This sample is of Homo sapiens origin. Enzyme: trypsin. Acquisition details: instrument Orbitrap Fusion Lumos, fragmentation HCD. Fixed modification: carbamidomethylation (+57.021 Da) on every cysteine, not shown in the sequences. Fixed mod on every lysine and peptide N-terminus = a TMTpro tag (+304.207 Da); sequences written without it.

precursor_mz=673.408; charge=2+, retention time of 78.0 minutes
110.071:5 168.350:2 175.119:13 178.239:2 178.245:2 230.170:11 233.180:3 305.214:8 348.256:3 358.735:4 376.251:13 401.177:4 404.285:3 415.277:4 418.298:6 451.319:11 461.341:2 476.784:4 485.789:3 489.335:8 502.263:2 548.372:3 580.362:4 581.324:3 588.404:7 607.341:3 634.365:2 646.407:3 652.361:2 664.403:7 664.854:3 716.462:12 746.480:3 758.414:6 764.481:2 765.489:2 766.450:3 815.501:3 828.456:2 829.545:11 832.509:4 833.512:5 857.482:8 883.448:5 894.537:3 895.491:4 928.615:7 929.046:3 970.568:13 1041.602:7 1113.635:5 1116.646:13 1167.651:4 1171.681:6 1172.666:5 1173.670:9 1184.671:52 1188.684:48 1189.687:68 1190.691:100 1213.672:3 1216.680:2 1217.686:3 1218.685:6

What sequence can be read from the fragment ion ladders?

Precursor record: m/z 673.408 | charge 2+ | neutral mass 1344.801 Da.

Here is the y series, read from the C-terminus and starting from water plus a proton (19.018):
y1 175.119: +156.101 = R
y? 758.414: +583.295 = a stretch of undetermined residues
y? 857.482: +99.068 = V
y? 970.568: +113.086 = L/I
MH+ minus the last y ion: 375.24 = A with the terminal +304.21

From a start of one proton (1.007), the b ions read from the N-terminal end:
b1 376.251: +375.244 = A with the terminal +304.21
b2 489.335: +113.084 = L/I
b3 588.404: +99.069 = V
b4 716.462: +128.058 = Q
b5 829.545: +113.083 = L/I
b6 928.615: +99.070 = V
MH+ less water exceeds the last b ion by 399.18, corresponding to a stretch of undetermined residues

Across the two ladders, b 928.615 to the complement of y 175.119: 243.08 = a gap that could be D + Q, or E + N, or G + W

The steps fix ALVQLV<gap 243.08>R, where a mass stands for residues that they leave open. Read L as L or I.

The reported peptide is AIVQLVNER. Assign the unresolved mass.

243.08 = NE (calculated 243.086)
Total: 1344.805 Da calculated, 1344.801 Da from the precursor.

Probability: 99%
Annotated peaks: 175.119 is y1, 970.568 is y8, 376.251 is b1, 716.462 is b4, 829.545 is b5, 489.335 is b2, 305.214 is whole tag, 857.482 is y7, 928.615 is b6, 588.404 is b3, 664.403 is parent-18^2+, 758.414 is y6, 401.177 is y3-17, 476.784 is y8-18^2+, 485.789 is y8^2+, 348.256 is a1, 461.341 is a2